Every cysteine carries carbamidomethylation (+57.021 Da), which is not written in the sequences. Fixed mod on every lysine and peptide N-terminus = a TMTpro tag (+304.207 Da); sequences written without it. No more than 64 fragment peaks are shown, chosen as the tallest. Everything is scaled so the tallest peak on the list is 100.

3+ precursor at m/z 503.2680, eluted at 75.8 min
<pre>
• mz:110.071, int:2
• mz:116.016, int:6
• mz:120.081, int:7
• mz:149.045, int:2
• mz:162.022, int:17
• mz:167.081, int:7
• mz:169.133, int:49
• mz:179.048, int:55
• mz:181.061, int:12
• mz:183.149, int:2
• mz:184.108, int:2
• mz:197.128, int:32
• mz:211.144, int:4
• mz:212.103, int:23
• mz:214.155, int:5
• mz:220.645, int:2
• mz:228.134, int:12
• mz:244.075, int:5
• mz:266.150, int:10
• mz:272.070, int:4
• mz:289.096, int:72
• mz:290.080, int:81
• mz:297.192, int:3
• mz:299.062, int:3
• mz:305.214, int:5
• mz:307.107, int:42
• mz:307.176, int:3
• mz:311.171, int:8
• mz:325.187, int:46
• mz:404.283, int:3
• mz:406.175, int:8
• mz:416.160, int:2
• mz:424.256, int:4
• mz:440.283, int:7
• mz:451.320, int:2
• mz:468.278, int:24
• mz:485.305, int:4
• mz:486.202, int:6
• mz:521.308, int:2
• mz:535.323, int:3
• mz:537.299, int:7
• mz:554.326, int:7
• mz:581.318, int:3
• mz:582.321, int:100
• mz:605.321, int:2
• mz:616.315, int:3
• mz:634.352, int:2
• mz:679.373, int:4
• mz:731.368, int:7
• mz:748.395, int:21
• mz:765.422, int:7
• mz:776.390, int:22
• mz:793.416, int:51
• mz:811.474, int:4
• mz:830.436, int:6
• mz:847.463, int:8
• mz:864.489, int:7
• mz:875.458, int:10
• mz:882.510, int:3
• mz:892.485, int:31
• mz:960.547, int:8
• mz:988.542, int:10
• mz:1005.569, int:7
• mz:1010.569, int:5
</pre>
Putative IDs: {"YNPNVLPVQC": 0.99}
Molecular formula: C61[13C]7H107N15[15N]2O19S
Theoretical neutral mass: 1506.7825 Da
Precursor error: -0.2 ppm
Bond coverage: 9 of 9
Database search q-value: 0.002
Observed mass: 1506.782 Da
Cleavage: one end was not made by the enzyme
Order not fixed by the main ion series: none
Ions assigned:
internal PV-CO	169.133
y1	179.048
internal LP-CO	183.149
internal NP-CO	184.108
internal PV	197.128
internal LP	211.144
internal NP	212.103
internal VQ	228.134
y2-H2O	289.096
y2-NH3	290.080
tag ion	305.214
y2	307.107
internal PNV	311.171
internal PVQ	325.187
y3	406.175
internal PNVL	424.256
a1	440.283
b1	468.278
y4-NH3	486.202
internal PNVLP	521.308
a2	554.326
b2	582.321
y5	616.315
b3	679.373
a4	765.422
b4-NH3	776.390
b4	793.416
a5	864.489
b5-NH3	875.458
b5	892.485
b6-NH3	988.542
b6	1005.569

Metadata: The sample analysed here came from Rattus norvegicus. The sample: material: hippocampus; time: aged (70 weeks old at start); tmt mix: ethanol gavage and water gavage rats; fraction: 3. The proteins underwent trypsin digestion. Run on Q Exactive HF.